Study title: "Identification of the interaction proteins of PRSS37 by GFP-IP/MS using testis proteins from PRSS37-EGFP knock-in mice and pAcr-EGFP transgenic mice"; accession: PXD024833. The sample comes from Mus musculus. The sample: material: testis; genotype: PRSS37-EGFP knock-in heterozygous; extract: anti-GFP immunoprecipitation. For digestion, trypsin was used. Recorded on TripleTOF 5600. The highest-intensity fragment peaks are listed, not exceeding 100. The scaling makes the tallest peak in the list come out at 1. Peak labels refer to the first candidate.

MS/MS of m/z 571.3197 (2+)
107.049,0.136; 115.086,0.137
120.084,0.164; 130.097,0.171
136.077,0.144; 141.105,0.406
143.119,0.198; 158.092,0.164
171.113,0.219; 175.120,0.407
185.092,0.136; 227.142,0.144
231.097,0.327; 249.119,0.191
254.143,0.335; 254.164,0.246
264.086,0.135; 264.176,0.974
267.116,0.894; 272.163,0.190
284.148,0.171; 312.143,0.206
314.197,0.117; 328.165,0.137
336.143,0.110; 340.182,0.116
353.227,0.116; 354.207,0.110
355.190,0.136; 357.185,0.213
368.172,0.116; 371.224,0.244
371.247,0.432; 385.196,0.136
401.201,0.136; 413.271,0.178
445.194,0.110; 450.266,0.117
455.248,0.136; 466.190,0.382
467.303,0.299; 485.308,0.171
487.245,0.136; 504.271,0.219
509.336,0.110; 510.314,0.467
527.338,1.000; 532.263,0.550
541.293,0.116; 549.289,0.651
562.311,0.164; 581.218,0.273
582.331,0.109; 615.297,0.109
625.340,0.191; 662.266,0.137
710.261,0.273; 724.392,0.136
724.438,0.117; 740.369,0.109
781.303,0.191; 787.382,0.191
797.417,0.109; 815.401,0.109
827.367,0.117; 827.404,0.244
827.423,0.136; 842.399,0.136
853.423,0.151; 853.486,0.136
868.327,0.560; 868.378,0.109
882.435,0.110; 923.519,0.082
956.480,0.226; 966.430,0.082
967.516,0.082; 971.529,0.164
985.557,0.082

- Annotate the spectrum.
  175.120 [y(1) +R] | 527.338 [y(4) +PVR] | 371.224 [y(6)²⁺ +VD] | 971.529 [y(8) +TE] | 171.113 [b(2) +GL] | 272.163 [b(3) +T] | 401.201 [b(4) +E] | 615.297 [b(6) +VD] | 967.516 [b(9) +PVR] | 158.092 [y(1)-NH3] | 314.197 [y(2)-NH3] | 510.314 [y(4)-NH3] | 625.340 [y(5)-NH3] | 143.119 [a(2)] | 562.311 [precursor-H2O²⁺] | 353.227 [internal PVR] | 445.194 [internal TEVD]

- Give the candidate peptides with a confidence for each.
  GLTEVDPVRR
Probability correct: 98%
Next best: none found